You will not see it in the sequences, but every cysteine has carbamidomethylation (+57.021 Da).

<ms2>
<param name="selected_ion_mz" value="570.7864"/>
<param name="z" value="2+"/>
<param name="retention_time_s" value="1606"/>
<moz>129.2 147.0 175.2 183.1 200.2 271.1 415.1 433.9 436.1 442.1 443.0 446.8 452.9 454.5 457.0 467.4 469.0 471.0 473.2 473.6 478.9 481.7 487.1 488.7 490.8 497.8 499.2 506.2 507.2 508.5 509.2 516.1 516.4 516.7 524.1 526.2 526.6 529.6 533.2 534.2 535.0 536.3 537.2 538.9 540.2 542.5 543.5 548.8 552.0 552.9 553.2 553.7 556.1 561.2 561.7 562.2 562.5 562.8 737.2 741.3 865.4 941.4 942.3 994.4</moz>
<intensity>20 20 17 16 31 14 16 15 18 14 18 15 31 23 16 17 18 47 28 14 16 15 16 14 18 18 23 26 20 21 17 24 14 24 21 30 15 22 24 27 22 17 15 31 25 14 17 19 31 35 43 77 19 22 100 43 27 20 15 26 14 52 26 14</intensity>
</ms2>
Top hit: AQAEHAEKEK (0.99)
Modifications: none | Theoretical neutral mass: 1139.5571 Da | Bonds covered: 7 of 9 | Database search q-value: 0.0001 | Protein: Bromodomain-containing protein 4 (Brd4, Q9ESU6) | Position in protein: 1279-1288 | Protein's organism: Mus musculus | Precursor neutral mass: 1139.558 Da
Peaks accounted for: parent-H2O²⁺ (561.7) | y8 (941.4) | y8²⁺ (471.0) | b2 (200.2) | y8 iso1 (942.3) | y6 (741.3) | y4 (533.2) | y1 (147.0) | b2-NH3 (183.1) | b7 (737.2) | b8 (865.4) | b9 (994.4) | b3 (271.1)

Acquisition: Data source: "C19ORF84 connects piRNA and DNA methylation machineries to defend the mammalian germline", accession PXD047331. The sample comes from Mus musculus. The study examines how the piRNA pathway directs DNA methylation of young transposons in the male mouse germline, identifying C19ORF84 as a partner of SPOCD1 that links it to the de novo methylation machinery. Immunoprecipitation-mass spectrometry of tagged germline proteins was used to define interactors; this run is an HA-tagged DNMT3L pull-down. Cleaved with trypsin. Fragmentation: HCD; instrument: Orbitrap Fusion Lumos. The fragment scans are low resolution (about ±0.5 m/z).